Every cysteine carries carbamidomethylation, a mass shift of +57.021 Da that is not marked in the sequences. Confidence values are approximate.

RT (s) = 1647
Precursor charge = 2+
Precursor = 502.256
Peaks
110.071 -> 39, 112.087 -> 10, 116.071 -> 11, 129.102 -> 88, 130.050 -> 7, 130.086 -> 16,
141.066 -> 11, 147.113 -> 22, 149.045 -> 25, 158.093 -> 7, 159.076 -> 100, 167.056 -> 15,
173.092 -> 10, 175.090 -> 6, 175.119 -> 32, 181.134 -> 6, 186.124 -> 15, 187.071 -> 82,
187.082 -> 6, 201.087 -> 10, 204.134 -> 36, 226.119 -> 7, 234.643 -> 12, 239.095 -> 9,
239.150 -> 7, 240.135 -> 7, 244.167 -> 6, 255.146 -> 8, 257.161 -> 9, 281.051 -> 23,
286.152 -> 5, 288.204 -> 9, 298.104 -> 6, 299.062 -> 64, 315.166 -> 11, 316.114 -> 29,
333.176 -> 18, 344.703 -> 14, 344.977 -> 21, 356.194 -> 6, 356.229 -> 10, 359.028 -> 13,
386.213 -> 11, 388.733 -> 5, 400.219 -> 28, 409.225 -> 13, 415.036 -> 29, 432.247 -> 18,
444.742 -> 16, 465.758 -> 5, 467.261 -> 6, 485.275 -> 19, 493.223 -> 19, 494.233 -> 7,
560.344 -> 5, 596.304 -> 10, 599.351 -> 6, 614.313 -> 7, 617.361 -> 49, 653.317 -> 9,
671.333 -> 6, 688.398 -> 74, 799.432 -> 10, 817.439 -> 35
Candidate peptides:
1) DAEAGKVEGK (0.99)
Mods: none
Elemental formula: C41H70N12O17
Calculated monoisotopic mass: 1002.4982 Da
Cleavages seen: 9 of 9
Measured neutral mass: 1002.497 Da
Order not fixed by the main ion series: none
Fragment assignments: 159.076 = a2, 129.102 = y1-H2O, 187.071 = b2, 688.398 = y7, 617.361 = y6, 204.134 = y2, 817.439 = y8, 316.114 = b3, 400.219 = y8-H2O++, 147.113 = y1, 432.247 = y4, 333.176 = y3, 130.086 = y1-NH3, 444.742 = y9++, 186.124 = y2-H2O, 344.703 = y7++, 409.225 = y8++, 315.166 = y3-H2O, 201.087 = internal-AE, 799.432 = y8-H2O, 173.092 = internal-AE-CO, 356.229 = internal-AGKV, 257.161 = internal-AGK, 599.351 = y6-H2O, 671.333 = b7, 298.104 = b3-H2O, 560.344 = y5

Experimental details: The sample was digested using trypsin. The fragmentation method was HCD, and the measurements were made on Orbitrap Exploris 480.